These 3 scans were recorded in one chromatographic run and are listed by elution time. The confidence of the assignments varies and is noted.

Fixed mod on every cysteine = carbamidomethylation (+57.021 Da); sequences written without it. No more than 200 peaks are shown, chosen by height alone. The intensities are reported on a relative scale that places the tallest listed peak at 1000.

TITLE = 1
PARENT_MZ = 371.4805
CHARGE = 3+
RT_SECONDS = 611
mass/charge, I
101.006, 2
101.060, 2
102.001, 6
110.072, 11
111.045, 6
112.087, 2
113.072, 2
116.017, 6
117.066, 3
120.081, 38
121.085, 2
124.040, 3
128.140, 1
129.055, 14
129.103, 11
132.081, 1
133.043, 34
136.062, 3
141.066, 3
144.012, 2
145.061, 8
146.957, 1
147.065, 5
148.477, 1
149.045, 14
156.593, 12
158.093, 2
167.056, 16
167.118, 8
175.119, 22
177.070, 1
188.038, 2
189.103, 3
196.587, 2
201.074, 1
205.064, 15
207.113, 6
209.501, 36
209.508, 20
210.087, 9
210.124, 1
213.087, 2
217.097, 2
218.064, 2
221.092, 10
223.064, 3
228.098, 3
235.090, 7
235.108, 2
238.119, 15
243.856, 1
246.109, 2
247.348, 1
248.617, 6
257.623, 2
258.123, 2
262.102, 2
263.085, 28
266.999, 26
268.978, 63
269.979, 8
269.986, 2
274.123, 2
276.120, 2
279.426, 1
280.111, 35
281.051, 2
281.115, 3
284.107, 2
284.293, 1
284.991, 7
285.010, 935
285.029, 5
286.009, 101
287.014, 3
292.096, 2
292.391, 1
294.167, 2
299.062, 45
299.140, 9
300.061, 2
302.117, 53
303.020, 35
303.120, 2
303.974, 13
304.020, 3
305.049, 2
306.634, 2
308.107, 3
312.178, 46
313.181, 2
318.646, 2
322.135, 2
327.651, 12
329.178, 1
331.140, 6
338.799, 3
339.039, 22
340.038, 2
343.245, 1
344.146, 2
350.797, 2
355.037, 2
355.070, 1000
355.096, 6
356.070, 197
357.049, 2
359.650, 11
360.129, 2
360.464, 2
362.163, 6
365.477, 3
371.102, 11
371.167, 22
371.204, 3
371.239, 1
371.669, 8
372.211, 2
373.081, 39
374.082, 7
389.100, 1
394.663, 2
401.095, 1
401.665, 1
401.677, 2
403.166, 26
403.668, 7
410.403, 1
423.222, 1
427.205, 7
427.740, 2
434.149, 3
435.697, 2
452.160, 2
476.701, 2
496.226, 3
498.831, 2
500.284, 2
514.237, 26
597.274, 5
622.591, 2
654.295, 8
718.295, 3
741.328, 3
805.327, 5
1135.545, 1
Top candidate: CFSGM[Oxidation]SDHR (80%)
Assigned peaks: 312.178: y2; 120.081: immonium F; 280.111: a2; 133.043: a1; 514.237: y4; 403.166: y7(2+); 175.119: y1; 371.167: y7-CH4SO(2+); 156.593: y2(2+); 327.651: y6-CH4SO(2+); 359.650: y6(2+); 110.072: immonium H; 299.140: y5-CH4SO(2+); 654.295: y6-CH4SO; 371.669: y7-CH4SO(2+)+i; 427.205: y3; 403.668: y7(2+)+i; 248.617: y4-H2O(2+); 331.140: y5(2+); 597.274: y5-CH4SO; 805.327: y7; 496.226: y4-H2O; 308.107: b2; 718.295: y6; 434.149: b4-H2O; 281.115: a2+i; 365.477: precursor-H2O(3+); 741.328: y7-CH4SO; 452.160: b4; 476.701: y8(2+); 313.181: y2+i; 121.085: immonium F+i; 322.135: y5-H2O(2+); 294.167: y2-H2O; 257.623: y4(2+); 158.093: y1-NH3; 112.087: immonium R-NH3

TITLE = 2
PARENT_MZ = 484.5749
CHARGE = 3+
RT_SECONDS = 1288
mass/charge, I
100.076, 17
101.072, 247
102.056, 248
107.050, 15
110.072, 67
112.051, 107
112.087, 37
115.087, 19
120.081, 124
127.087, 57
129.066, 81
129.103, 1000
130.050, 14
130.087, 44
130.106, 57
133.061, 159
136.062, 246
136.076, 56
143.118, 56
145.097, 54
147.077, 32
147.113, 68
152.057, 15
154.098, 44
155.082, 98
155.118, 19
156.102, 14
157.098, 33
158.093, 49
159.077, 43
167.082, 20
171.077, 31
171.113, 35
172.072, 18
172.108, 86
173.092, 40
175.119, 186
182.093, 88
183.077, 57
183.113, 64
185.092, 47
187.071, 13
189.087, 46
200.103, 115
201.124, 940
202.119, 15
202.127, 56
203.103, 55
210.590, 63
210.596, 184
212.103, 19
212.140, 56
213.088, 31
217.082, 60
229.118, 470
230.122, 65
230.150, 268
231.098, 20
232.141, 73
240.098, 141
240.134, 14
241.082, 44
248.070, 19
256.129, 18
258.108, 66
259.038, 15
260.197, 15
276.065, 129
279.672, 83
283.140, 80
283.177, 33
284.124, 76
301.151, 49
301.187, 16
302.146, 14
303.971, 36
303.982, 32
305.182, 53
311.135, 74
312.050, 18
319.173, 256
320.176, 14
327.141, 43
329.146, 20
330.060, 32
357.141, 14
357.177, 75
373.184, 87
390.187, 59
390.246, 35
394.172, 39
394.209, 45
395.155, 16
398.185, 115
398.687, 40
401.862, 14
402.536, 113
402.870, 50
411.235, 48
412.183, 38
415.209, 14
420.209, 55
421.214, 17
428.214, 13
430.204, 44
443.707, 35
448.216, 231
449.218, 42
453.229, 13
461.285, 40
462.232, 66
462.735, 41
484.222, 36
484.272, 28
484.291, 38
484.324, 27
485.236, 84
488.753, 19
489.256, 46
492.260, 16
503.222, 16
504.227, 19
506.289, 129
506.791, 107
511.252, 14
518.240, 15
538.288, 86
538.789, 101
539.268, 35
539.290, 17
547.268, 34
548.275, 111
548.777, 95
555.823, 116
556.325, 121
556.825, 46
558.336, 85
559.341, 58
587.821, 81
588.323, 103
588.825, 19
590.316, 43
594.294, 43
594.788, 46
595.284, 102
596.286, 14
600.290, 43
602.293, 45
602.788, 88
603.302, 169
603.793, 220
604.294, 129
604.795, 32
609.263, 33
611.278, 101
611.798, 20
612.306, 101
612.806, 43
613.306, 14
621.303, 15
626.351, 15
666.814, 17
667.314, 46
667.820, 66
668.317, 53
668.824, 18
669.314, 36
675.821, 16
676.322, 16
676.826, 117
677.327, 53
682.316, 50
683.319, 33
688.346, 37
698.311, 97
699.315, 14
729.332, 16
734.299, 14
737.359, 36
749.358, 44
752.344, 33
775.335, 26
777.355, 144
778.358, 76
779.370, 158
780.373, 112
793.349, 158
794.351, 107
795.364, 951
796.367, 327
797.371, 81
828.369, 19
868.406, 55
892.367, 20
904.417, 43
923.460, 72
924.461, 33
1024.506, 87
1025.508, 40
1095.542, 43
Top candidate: VEQATKP[Oxidation]SFESGR (70%)
Assigned peaks: 795.364: y7; 201.124: a2; 229.118: b2; 796.367: y7+i; 230.150: internal-TK; 319.173: y3; 102.056: immonium E; 101.072: immonium Q; 448.216: y4; 603.793: y11-NH3(2+); 175.119: y1; 603.302: y11-H2O(2+); 777.355: y7-H2O; 240.098: internal-EQ-H2O; 604.294: y11-NH3(2+)+i; 120.081: immonium F; 676.826: y12(2+); 398.185: y7(2+); 200.103: internal-QA; 548.275: y10(2+); 595.284: y5; 612.306: y11(2+); 155.082: internal-AT-H2O; 548.777: y10(2+)+i; 1024.506: y9; 172.108: internal-QA-CO; 797.371: y7+2i; 283.140: internal-QAT-H2O; 778.358: y7-H2O+i; 357.177: b3; 311.135: internal-EQA-H2O; 232.141: y2; 923.460: y8; 462.232: y8(2+); 258.108: internal-EQ; 667.820: y12-H2O(2+); 230.122: b2+i; 217.082: internal-ES; 202.127: a2+i; 212.140: internal-TK-H2O; 145.097: internal-AT-CO; 668.317: y12-H2O(2+)+i; 677.327: y12(2+)+i; 682.316: y6; 301.151: internal-QAT; 158.093: y1-NH3; 189.087: internal-ES-CO; 430.204: y4-H2O; 612.806: y11(2+)+i; 1095.542: y10; 449.218: y4+i; 462.735: y8(2+)+i; 173.092: internal-AT; 1025.508: y9+i; 398.687: y7(2+)+i; 112.087: immonium R-NH3; 539.268: y10-H2O(2+); 924.461: y8+i; 683.319: y6+i; 283.177: internal-ATK-H2O; 604.795: y11-NH3(2+)+2i; 329.146: internal-EQA; 668.824: y12-H2O(2+)+2i; 301.187: internal-ATK; 511.252: b5-H2O; 613.306: y11(2+)+2i; 302.146: y3-NH3; 596.286: y5+i; 320.176: y3+i; 428.214: b4; 453.229: y8-H2O(2+)

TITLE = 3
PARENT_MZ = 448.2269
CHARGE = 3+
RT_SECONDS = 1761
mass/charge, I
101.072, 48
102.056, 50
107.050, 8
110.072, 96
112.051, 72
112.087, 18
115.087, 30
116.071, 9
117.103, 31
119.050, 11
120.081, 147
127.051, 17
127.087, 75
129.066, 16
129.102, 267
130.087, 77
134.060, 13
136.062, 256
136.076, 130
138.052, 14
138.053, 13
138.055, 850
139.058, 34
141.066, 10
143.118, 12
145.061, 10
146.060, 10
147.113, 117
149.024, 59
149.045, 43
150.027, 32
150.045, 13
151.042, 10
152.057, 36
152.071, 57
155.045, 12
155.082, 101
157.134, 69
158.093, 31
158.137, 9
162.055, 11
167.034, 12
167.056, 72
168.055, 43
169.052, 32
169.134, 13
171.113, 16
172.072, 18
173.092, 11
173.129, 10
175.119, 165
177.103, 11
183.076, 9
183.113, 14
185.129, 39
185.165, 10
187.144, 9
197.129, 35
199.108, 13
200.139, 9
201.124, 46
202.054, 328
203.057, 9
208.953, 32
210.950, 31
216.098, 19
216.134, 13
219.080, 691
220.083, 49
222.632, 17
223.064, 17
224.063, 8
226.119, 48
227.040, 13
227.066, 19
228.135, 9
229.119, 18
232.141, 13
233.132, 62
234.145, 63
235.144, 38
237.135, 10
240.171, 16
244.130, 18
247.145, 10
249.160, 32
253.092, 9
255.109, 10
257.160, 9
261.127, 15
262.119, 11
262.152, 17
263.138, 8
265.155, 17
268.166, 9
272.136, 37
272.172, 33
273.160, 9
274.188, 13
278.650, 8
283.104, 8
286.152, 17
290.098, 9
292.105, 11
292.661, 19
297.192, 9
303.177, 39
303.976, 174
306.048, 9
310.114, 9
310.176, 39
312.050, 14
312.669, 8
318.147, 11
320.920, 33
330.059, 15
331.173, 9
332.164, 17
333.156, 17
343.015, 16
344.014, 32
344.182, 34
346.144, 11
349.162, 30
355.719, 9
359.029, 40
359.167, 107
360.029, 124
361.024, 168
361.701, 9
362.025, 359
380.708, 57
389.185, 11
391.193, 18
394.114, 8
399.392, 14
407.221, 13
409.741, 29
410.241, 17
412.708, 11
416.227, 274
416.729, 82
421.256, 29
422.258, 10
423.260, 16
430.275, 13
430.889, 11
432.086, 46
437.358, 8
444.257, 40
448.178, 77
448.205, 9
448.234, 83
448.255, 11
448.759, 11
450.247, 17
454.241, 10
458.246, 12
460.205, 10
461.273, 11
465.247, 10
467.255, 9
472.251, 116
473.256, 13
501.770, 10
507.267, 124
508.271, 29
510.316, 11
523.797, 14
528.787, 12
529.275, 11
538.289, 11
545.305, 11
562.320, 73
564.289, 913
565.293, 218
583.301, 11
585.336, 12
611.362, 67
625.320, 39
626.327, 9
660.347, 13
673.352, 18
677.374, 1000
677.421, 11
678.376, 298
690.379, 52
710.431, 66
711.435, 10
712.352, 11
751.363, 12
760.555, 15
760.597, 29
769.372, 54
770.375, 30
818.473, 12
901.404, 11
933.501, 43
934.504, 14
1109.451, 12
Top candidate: RDSLTGSSDLYK at M+1 (90%)
Residues the ladder does not order: R1-D2
Assigned peaks: 129.102: y1-H2O; 136.076: immonium Y; 147.113: y1; 472.251: b4; 359.167: b3; 130.087: y1-NH3; 769.372: y7; 444.257: a4; 625.320: y5; 310.176: y2; 272.136: b2; 770.375: y7+i; 112.087: immonium R-NH3; 423.260: y3; 473.256: b4+i; 751.363: y7-H2O; 901.404: b9-H2O; 712.352: y6; 538.289: y4; 460.205: b9(2+); 454.241: b4-H2O; 255.109: b2-NH3; 331.173: a3; 626.327: y5+i

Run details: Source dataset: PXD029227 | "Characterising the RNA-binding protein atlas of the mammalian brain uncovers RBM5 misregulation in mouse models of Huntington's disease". Taxon: Mus musculus. Conditions of this sample: material: brain hemisphere dissociated cells; genotype: wild type (R6/2 littermate); treatment: UV cross-linked (254 nm); extract: oligo(dT) pull-down of RNA-bound peptides; method: Q Exactive HF, C18 nanoLC, DDA. Digestion was done with trypsin. Acquired with HCD fragmentation.